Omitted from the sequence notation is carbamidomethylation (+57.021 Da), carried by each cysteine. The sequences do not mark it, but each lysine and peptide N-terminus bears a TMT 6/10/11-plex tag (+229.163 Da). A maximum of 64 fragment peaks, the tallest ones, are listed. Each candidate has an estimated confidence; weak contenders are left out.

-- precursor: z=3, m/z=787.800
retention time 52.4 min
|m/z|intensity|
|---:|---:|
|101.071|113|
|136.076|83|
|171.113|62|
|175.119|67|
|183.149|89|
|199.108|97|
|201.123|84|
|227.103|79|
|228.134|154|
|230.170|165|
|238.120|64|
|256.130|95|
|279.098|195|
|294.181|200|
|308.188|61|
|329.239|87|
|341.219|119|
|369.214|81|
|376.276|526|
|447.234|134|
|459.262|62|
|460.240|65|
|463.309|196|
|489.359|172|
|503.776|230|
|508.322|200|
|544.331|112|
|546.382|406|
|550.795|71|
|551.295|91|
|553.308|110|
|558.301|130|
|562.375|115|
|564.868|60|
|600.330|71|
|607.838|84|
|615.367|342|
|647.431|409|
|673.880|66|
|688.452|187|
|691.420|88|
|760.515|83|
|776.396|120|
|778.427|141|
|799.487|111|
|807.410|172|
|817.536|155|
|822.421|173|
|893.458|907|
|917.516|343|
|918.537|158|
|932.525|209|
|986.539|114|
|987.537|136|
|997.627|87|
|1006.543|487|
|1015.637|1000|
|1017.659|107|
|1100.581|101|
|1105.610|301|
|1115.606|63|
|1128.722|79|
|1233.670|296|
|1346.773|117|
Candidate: SNLAYDIVQLPTGLTGIK (very strong)
PTMs: only the fixed ones; Elemental formula: C102[13C]8H183N23[15N]2O31; Monoisotopic mass: 2360.3721 Da; Explained intensity: 62%; Protein match: Heat shock 70 kDa protein 4 (Hspa4, O88600); Species: Rattus norvegicus; Neutral mass: 2360.378 Da; Order not shown by the fragments: S1-L3, P11-T12
Explained peaks: y8 at 1015.637; b6 at 893.458; y1 at 376.276; b7 at 1006.543; y4 at 647.431; y3 at 546.382; b4 at 615.367; b8 at 1105.610; b9 at 1233.670; y8^2 at 508.322; int. YD at 279.098; y2 at 489.359; intact tag at 230.170; y6 at 817.536; int. NL at 228.134; b5 at 778.427; int. IVQ at 341.219; imm Q at 101.071; b3 at 544.331; int. PT at 199.108; int. PTG at 256.130; y8-H2O at 997.627; y5 at 760.515; imm Y at 136.076; int. LPTG at 369.214; y9 at 1128.722; int. PTG-H2O at 238.120; int. GL at 171.113; y9^2 at 564.868

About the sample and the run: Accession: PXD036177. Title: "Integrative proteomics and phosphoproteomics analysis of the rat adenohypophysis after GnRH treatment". The biological source of the sample is Rattus norvegicus. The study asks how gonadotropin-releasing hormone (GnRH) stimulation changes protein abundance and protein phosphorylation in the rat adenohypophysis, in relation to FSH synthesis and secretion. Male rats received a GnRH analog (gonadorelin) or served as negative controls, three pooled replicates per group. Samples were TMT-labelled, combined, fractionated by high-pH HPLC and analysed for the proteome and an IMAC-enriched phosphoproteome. Experimental condition: material: adenohypophysis; multiplexed conditions: negative control and GnRH (gonadorelin) treated. Protein cleavage by trypsin. Note that the data were acquired on Q Exactive HF with HCD fragmentation.